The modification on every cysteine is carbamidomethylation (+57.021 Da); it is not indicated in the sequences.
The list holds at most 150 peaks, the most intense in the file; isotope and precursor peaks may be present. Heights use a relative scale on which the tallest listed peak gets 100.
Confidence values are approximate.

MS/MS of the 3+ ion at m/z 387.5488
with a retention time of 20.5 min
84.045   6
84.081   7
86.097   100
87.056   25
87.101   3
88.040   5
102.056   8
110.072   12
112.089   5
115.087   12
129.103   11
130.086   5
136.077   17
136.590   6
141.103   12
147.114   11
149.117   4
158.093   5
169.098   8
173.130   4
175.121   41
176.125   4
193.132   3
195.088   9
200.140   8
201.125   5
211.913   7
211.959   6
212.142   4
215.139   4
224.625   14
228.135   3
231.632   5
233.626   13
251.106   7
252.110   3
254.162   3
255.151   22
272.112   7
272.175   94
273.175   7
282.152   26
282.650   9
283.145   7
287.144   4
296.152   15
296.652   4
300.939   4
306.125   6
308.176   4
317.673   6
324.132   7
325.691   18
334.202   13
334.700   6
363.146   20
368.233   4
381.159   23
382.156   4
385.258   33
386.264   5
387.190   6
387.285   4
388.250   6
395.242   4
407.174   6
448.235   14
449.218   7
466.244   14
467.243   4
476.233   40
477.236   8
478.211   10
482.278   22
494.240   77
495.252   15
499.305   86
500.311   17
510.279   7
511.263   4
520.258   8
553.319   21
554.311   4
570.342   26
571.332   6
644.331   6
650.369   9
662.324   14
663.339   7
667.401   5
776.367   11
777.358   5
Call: EGHGLPANLPR
Posterior probability: 99%
Modified residues: none; Elemental formula: C50H81N17O15; Theoretical neutral mass: 1159.6098 Da; Backbone bonds with an ion: 8 of 10; Source protein: EH domain-containing protein 2 (EHD2, Q9NZN4); Residues: 518-528; Precursor neutral mass: 1159.625 Da; Cleavage: one end was not made by the enzyme; Stretches of unproven order: E1-H3
Annotated peaks: 175.121 is y1 | 272.175 is y2 | 136.590 is y2^2 | 385.258 is y3 | 193.132 is y3^2 | 499.305 is y4 | 570.342 is y5 | 667.401 is y6 | 334.202 is y6^2 | 324.132 is b3 | 381.159 is b4 | 494.240 is b5 | 296.152 is b6^2 | 662.324 is b7 | 776.367 is b8 | 158.093 is y1-17 | 254.162 is y2-18 | 255.151 is y2-17 | 368.233 is y3-17 | 482.278 is y4-17 | 553.319 is y5-17 | 650.369 is y6-17 | 325.691 is y6-17^2 | 306.125 is b3-18 | 363.146 is b4-18 | 476.233 is b5-18 | 287.144 is b6-18^2 | 644.331 is b7-18 | 102.056 is a1 | 466.244 is a5 | 141.103 is PA-28 internal | 169.098 is PA internal | 195.088 is GH internal | 200.140 is NL-28 internal | 228.135 is NL internal | 252.110 is GHG internal | 283.145 is PAN internal | 308.176 is HGL internal | 84.045 is immonium E-18 | 86.097 is immonium L/I | 87.056 is immonium N | 110.072 is immonium H | 112.089 is immonium R-17 | 87.101 is immonium L/I M+1 | 176.125 is y1 M+1 | 296.652 is b6^2 M+1 | 334.700 is y6^2 M+1 | 386.264 is y3 M+1 | 477.236 is b5-18 M+1 | 500.311 is y4 M+1

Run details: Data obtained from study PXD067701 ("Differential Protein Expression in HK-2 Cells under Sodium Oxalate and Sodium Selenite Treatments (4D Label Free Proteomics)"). The sample was sourced from Homo sapiens. The enzyme used for digestion was trypsin. The spectra come from Q Exactive, and fragmentation was by HCD.